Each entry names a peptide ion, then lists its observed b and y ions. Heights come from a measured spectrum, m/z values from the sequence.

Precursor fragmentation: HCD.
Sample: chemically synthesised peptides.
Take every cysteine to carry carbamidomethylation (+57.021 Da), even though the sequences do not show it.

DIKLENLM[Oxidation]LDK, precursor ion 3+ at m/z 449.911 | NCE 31
147.113   55 [y1]
229.118   25 [b2]
262.140   69 [y2]
318.175   17 [y5++]
357.213   9 [b3]
375.224   81 [y3]
470.297   27 [b4]
522.259   100 [y4]
560.308   39 [y9++]
599.340   38 [b5]
635.343   25 [y5]
713.383   39 [b6]
749.386   13 [y6]
826.467   4 [b7]
878.429   14 [y7]
973.502   4 [b8]
991.513   12 [y8]

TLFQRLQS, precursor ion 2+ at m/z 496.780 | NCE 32
106.050   2 [y1]
215.139   22 [b2]
234.108   1 [y2]
389.714   2 [y6++]
503.294   9 [y4]
631.352   26 [y5]
646.367   6 [b5]
759.451   3 [b6]
778.421   100 [y6]
891.505   3 [y7]

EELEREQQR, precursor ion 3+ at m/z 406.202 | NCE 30
175.119   27 [y1]
259.092   2 [b2]
303.178   8 [y2]
358.694   49 [y5++]
423.215   93 [y6++]
431.236   9 [y3]
479.757   100 [y7++]
544.278   17 [y8++]
560.279   9 [y4]

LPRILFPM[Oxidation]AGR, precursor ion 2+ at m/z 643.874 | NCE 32
175.119   80 [y1]
211.144   15 [b2]
232.140   59 [y2]
303.178   23 [y3]
367.245   61 [b3]
370.745   4 [b6++]
419.271   18 [b7++]
480.329   10 [b4]
492.789   10 [b8++]
528.307   5 [b9++]
538.805   39 [y9++]
547.266   27 [y5]
556.818   4 [b10++]
587.332   30 [y10++]
593.413   34 [b5]
694.334   28 [y6]
740.482   100 [b6]
807.418   32 [y7]
837.535   5 [b7]
920.502   45 [y8]
984.570   15 [b8]
1055.607   26 [b9]
1112.629   18 [b10]

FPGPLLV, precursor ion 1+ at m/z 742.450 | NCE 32
231.170   20 [y2]
245.128   24 [b2]
302.150   12 [b3]
344.254   2 [y3]
399.203   7 [b4]
441.307   37 [y4]
498.329   15 [y5]
512.287   40 [b5]
595.381   100 [y6]
625.371   65 [b6]

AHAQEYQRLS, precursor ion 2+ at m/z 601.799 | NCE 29
110.071   5 [H immonium]
209.103   96 [b2]
280.140   30 [b3]
375.235   5 [y3]
408.199   6 [b4]
492.736   16 [b8++]
503.294   4 [y4]
537.242   5 [b5]
549.278   14 [b9++]
566.281   43 [y9++]
666.357   14 [y5]
700.305   3 [b6]
795.400   15 [y6]
828.363   2 [b7]
923.458   32 [y7]
994.495   100 [y8]

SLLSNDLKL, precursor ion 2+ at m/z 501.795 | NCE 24
132.102   6 [y1]
201.123   56 [b2]
260.197   8 [y2]
314.207   11 [b3]
373.281   5 [y3]
401.239   2 [b4]
401.737   19 [y7++]
436.248   2 [b8++]
458.279   4 [y8++]
488.308   2 [y4]
602.351   8 [y5]
630.309   3 [b6]
689.383   52 [y6]
743.393   3 [b7]
802.467   100 [y7]
871.488   4 [b8]
915.551   1 [y8]

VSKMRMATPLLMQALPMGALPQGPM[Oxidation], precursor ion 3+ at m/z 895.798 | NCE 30
166.053   7 [y1]
187.108   1 [b2]
263.106   53 [y2]
320.127   56 [y3]
448.186   4 [y4]
453.238   1 [b8++]
545.239   100 [y5]
558.307   8 [b10++]
602.344   1 [b5]
614.849   16 [b11++]
658.323   7 [y6]
680.369   8 [b12++]
744.398   14 [b13++]
779.917   27 [b14++]
786.381   1 [y8]
804.422   3 [b7]
836.459   10 [b15++]
884.985   1 [b16++]
905.470   7 [b8]
979.016   2 [b18++]
1014.475   21 [y10]
1071.077   3 [b20++]
1115.606   4 [b10]
1127.559   2 [y11]
1183.633   1 [b22++]
1228.690   6 [b11]
1359.731   4 [b12]
1487.790   1 [b13]
1558.827   2 [b14]
1671.911   6 [b15]

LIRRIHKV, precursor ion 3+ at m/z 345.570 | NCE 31
118.086   34 [y1]
227.175   7 [b2]
246.181   14 [y2]
270.192   56 [b4++]
326.734   11 [b5++]
383.277   12 [b3]
395.264   100 [b6++]
404.767   43 [y6++]
459.311   70 [b7++]
539.378   20 [b4]
652.462   20 [b5]
789.521   7 [b6]

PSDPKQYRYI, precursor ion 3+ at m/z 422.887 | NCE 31
132.102   4 [y1]
185.092   8 [b2]
295.165   4 [y2]
300.119   74 [b3]
397.172   2 [b4]
435.745   15 [y6++]
451.266   6 [y3]
484.272   38 [y7++]
585.301   3 [y9++]
614.330   41 [y4]
742.388   100 [y5]
870.483   39 [y6]
967.536   3 [y7]

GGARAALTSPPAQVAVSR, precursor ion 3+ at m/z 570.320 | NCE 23
262.151   2 [y2]
349.701   1 [b8++]
361.219   2 [y3]
393.217   2 [b9++]
414.240   3 [y8++]
432.257   9 [y4]
441.743   4 [b10++]
462.767   100 [y9++]
484.263   1 [b6]
490.270   3 [b11++]
506.283   7 [y10++]
525.788   3 [b12++]
531.325   6 [y5]
589.817   3 [b13++]
597.347   4 [b7]
639.352   4 [b14++]
659.383   5 [y6]
674.870   1 [b15++]
698.394   7 [b8]
730.421   3 [y7]
785.426   46 [b9]
827.473   25 [y8]
924.526   10 [y9]
1011.558   2 [y10]

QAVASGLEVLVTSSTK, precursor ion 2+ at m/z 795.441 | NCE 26
147.113   3 [y1]
200.103   47 [b2]
248.160   4 [y2]
299.171   61 [b3]
335.193   7 [y3]
370.208   19 [b4]
422.225   14 [y4]
457.241   9 [b5]
514.262   4 [b6]
523.272   38 [y5]
610.840   3 [y12++]
622.341   27 [y6]
627.346   5 [b7]
646.359   4 [y13++]
695.893   5 [y14++]
735.425   38 [y7]
756.389   5 [b8]
834.493   36 [y8]
855.457   6 [b9]
963.536   58 [y9]
968.541   6 [b10]
1067.609   3 [b11]
1076.620   23 [y10]
1133.641   79 [y11]
1168.657   2 [b12]
1220.673   91 [y12]
1255.689   1 [b13]
1291.710   100 [y13]
1390.779   45 [y14]
1461.816   5 [y15]